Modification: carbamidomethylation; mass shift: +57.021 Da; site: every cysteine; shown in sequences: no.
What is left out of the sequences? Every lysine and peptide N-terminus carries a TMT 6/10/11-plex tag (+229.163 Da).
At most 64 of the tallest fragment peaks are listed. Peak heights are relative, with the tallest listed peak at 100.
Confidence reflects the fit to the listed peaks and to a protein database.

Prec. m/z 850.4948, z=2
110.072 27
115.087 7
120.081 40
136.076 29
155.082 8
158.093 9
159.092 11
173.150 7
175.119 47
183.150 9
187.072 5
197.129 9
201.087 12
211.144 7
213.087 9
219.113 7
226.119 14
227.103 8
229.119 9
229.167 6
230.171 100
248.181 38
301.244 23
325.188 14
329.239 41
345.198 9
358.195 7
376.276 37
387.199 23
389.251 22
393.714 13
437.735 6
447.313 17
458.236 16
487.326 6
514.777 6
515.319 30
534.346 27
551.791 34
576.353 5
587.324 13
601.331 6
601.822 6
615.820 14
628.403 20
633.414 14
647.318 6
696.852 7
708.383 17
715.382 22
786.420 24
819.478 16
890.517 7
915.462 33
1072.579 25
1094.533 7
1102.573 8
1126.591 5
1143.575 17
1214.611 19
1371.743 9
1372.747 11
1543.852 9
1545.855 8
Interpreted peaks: y1 +R (175.119), y3 +LT (389.251), y5 +PD (601.331), y9 (1072.579), y11 +WL (1371.743), b1 +V (329.239), b2 +W (515.319), b3 +L (628.403), y1-NH3 (158.093), a1 (301.244), a2 (487.326), internal PQV (325.188), Imm-F (120.081), Imm-W (159.092), tag ion (230.171), y11 13C (1372.747)
Suggested sequence: VWLPQVFPDLTR
Confidence: high, 99%
Could also be: none close
Monoisotopic mass: 1698.9660 Da
Order not fixed by the main ion series: P4-F7, P8-D9, L10-T11

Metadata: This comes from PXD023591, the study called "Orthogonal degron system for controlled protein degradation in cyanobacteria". The sample under study is from Synechococcus elongatus PCC 7942 = FACHB-805. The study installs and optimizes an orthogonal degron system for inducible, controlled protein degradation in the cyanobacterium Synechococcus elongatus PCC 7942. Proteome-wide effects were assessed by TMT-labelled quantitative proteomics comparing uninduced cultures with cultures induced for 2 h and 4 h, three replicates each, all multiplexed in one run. Recorded for this sample: strain: PCC 7942; method: TMT labelling, nanoLC-MS/MS Q Exactive HF-X, HCD DDA; mixed conditions: uninduced, 2 h induced, 4 h induced degron system (3 replicates each). For digestion, trypsin was used.